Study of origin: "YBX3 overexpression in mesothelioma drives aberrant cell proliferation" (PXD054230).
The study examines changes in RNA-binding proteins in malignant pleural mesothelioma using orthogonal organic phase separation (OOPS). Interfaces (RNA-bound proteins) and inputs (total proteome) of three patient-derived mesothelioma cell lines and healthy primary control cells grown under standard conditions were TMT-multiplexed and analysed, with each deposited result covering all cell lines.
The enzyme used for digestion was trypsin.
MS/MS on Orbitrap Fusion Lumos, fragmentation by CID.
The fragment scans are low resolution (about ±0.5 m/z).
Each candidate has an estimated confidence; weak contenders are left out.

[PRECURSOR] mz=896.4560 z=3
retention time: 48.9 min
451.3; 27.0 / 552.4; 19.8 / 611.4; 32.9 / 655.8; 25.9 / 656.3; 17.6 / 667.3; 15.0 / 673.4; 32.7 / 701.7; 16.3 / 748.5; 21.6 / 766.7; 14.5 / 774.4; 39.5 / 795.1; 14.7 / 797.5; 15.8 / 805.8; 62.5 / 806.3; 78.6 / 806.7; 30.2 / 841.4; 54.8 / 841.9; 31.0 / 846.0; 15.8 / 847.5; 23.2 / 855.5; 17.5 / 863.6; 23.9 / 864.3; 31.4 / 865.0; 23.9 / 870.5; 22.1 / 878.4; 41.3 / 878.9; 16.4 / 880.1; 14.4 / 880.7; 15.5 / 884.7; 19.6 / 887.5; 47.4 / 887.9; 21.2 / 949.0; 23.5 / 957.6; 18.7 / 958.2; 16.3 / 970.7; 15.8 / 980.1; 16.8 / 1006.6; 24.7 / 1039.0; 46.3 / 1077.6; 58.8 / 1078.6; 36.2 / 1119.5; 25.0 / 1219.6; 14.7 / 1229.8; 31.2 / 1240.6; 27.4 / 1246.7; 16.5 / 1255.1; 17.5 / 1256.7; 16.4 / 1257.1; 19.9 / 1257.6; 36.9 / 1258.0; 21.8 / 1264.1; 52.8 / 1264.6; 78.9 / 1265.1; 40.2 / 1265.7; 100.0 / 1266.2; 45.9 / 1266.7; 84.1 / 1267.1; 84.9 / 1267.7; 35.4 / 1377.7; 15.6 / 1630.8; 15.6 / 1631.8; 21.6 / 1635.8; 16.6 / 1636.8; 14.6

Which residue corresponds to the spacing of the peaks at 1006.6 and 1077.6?
Gap of 71.0 observed, consistent with residue mass 71.0 for alanine (A).

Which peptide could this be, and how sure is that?
[TMTpro]-SENK[TMTpro]NEGQDATMYC[Carbamidomethyl]K[TMTpro]
Probability: 99%

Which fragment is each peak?
  451.3 y1
  611.4 y2
  655.8 b6(2+)
  748.5 b8(2+)
  774.4 y3
  806.3 b9(2+)
  841.4 b10(2+)
  887.5 y4-18
  957.6 b12(2+)
  1006.6 y5
  1039.0 b13(2+)
  1077.6 y6
  1078.6 y6 13C
  1119.5 b14(2+)
  1377.7 y9